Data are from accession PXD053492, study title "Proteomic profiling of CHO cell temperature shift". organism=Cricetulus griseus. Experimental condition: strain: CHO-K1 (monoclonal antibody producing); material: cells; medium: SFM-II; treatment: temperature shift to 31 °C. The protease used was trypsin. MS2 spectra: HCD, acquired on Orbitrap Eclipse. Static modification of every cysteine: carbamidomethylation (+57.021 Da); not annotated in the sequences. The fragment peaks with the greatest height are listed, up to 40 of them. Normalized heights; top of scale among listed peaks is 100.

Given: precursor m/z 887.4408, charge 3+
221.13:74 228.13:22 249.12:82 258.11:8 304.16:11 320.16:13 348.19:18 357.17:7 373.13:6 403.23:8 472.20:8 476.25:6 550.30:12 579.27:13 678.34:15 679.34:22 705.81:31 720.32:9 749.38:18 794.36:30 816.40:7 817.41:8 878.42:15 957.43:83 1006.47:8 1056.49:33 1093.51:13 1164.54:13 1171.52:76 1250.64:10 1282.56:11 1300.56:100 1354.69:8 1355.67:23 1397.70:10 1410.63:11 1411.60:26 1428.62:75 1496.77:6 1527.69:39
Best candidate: AAEELALGHLSSAFVASQEAVTSSER, probability 90%
Modified residues: none
Elemental formula: C113H182N32O42
Error: -3.1 ppm
Intensity explained: 13%
Residues whose order the peaks leave open: A1-A13, T22-S24, E25-R26
Ion assignments:
221.13 74 ?
228.13 22 ?
249.12 82 ?
258.11 8 ?
304.16 11 y2
320.16 13 ?
348.19 18 ?
357.17 7 ?
373.13 6 ?
403.23 8 ?
472.20 8 ?
476.25 6 ?
550.30 12 ?
579.27 13 y5
678.34 15 y6
679.34 22 ?
705.81 31 ?
720.32 9 ?
749.38 18 y7
794.36 30 ?
816.40 7 ?
817.41 8 ?
878.42 15 y8
957.43 83 ?
1006.47 8 y9
1056.49 33 ?
1093.51 13 y10
1164.54 13 y11
1171.52 76 ?
1250.64 10 b13
1282.56 11 ?
1300.56 100 ?
1354.69 8 ?
1355.67 23 ?
1397.70 10 b14
1410.63 11 ?
1411.60 26 ?
1428.62 75 ?
1496.77 6 b15
1527.69 39 ?
Likely co-fragmented peptide: TFVQEDVYDEFVER (2+), giving 249.12 is b2, 348.19 is b3, 476.25 is b4, 550.30 is y4, 679.34 is y5, 720.32 is b6, 794.36 is y6, 957.43 is y7, 1056.49 is y8, 1171.52 is y9, 1300.56 is y10, 1428.62 is y11, 1527.69 is y12